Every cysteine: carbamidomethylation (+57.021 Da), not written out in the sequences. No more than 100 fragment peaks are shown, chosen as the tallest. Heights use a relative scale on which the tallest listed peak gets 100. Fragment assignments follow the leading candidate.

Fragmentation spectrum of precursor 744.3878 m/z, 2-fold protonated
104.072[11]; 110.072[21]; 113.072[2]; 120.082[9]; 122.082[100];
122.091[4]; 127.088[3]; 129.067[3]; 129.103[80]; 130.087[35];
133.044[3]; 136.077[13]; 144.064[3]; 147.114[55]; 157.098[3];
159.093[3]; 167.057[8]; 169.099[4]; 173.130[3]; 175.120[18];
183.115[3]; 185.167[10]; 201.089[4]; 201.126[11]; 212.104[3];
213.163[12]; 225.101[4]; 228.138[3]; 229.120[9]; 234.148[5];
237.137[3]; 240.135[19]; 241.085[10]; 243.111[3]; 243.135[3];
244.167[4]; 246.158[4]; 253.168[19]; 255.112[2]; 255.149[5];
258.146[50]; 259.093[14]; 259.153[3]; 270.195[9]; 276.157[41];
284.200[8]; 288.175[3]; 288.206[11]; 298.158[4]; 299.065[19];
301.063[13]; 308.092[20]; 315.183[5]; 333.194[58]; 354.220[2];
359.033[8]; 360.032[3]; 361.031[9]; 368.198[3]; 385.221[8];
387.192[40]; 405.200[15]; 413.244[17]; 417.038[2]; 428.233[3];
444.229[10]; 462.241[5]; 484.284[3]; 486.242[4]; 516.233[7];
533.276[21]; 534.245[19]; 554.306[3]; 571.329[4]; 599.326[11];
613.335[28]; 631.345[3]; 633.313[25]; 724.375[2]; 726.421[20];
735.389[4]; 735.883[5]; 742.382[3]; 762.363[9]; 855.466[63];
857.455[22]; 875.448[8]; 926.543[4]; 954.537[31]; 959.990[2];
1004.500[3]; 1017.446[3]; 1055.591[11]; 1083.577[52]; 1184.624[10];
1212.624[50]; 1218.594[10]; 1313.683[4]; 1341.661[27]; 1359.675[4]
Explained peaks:
ion	m/z
y1 +K	147.114
y2 +E	276.157
y3 +E	405.200
y4 +E	534.245
y5 +V	633.313
y6 +E	762.363
y7 +I	875.448
y8 +E	1004.500
y10 +DV	1218.594
b2 +IR	270.195
b3 +D	385.221
b4 +V	484.284
b5 +E	613.335
b6 +I	726.421
b7 +E	855.466
b7^2+	428.233
b8 +V	954.537
b9 +E	1083.577
b10 +E	1212.624
b11 +E	1341.661
y1-H2O	129.103
y1-NH3	130.087
y2-H2O	258.146
y3-H2O	387.192
y4-H2O	516.233
b2-NH3	253.168
b3-NH3	368.198
a8	926.543
a10	1184.624
precursor-H2O^2+	735.389
precursor-NH3^2+	735.883
internal-VE-CO	201.126
internal-VE	229.120
internal-EE-H2O	241.085
internal-EI	243.135
internal-EE	259.093
Ranking:
1. IRDVEIEVEEEK | 99%
Formula: C63H106N16O25
Theoretical neutral mass: 1486.7515 Da
Share of listed intensity explained: 57%
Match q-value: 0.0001
Observed mass: 1486.761 Da

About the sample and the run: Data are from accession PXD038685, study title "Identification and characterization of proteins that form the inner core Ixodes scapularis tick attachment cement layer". The study covers Ixodes scapularis and Oryctolagus cuniculus. The peptides result from digestion with trypsin. Tandem mass spectra were obtained on Q Exactive HF.